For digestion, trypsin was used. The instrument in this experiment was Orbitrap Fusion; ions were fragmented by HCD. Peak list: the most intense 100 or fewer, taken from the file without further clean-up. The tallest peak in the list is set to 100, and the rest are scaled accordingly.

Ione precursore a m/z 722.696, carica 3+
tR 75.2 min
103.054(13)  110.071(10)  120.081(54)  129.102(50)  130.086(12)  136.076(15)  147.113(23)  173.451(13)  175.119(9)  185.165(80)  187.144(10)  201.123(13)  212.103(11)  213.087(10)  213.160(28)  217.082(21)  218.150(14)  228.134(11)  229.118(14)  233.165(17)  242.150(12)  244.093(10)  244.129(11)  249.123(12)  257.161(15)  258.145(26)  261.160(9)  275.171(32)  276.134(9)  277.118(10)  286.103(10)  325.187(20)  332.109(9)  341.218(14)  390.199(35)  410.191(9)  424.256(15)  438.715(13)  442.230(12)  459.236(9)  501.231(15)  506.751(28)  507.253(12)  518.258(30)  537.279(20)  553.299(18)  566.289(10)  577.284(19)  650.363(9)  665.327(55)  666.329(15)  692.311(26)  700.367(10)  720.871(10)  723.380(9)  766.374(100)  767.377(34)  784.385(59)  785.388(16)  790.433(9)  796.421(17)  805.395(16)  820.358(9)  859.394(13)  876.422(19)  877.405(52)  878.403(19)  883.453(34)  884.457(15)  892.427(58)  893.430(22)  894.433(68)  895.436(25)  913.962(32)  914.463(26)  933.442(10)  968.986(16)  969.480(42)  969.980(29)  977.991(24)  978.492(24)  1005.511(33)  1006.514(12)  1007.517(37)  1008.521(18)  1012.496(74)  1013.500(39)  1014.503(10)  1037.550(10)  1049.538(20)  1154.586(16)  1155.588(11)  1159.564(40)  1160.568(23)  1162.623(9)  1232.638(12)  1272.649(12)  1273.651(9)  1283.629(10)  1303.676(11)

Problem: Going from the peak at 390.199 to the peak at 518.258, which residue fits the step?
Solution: The difference is 128.059, which corresponds to glutamine (Q), residue mass 128.059.

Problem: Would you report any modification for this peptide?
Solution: No modification to report.

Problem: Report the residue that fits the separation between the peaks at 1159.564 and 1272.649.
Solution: Gap: 113.085 | Match: leucine or isoleucine (L/I) | Residue mass: 113.084

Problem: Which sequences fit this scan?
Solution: TDDKPGGLVEFLQTFQDQK, 0.99

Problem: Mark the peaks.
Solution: 120.081 = Imm-F | 129.102 = y1-H2O | 130.086 = y1-NH3 | 147.113 = y1 | 201.123 = internal VE-CO | 212.103 = internal PGG | 217.082 = b2 | 228.134 = internal GGL | 229.118 = internal VE | 233.165 = internal FL-CO | 242.150 = internal LQ | 244.093 = internal QD | 244.129 = internal DK | 249.123 = internal TF | 257.161 = y2-H2O | 258.145 = y2-NH3 | 261.160 = internal FL | 275.171 = y2 | 276.134 = internal FQ | 277.118 = internal EF | 325.187 = internal PGGL | 332.109 = b3 | 390.199 = y3 | 424.256 = internal PGGLV | 438.715 = y7-H2O 2+ | 442.230 = b9 2+ | 501.231 = y4-NH3 | 506.751 = b10 2+ | 507.253 = b10 2+ isotope | 518.258 = y4 | 553.299 = internal PGGLVE | 665.327 = y5 | 666.329 = y5 isotope | 766.374 = y6 | 767.377 = y6 isotope | 784.385 = b8 | 785.388 = b8 isotope | 876.422 = y7-H2O | 877.405 = y7-NH3 | 878.403 = y7-NH3 isotope | 883.453 = b9 | 884.457 = b9 isotope | 894.433 = y7 | 895.436 = y7 isotope | 1007.517 = y8 | 1008.521 = y8 isotope | 1012.496 = b10 | 1013.500 = b10 isotope | 1014.503 = b10 2nd isotope | 1154.586 = y9 | 1155.588 = y9 isotope | 1159.564 = b11 | 1160.568 = b11 isotope | 1272.649 = b12 | 1273.651 = b12 isotope | 1283.629 = y10
Likely co-fragmented peptide: LVQAEVSHANILSIDTEEAK (3+, m/z 723.05): 213.160 = b2 | 218.150 = y2 | 341.218 = b3 | 577.284 = y5 | 692.311 = y6 | 805.395 = y7 | 892.427 = y8 | 1005.511 = y9 | 1049.538 = b10 | 1162.623 = b11 | 1232.638 = y11 | 1303.676 = y12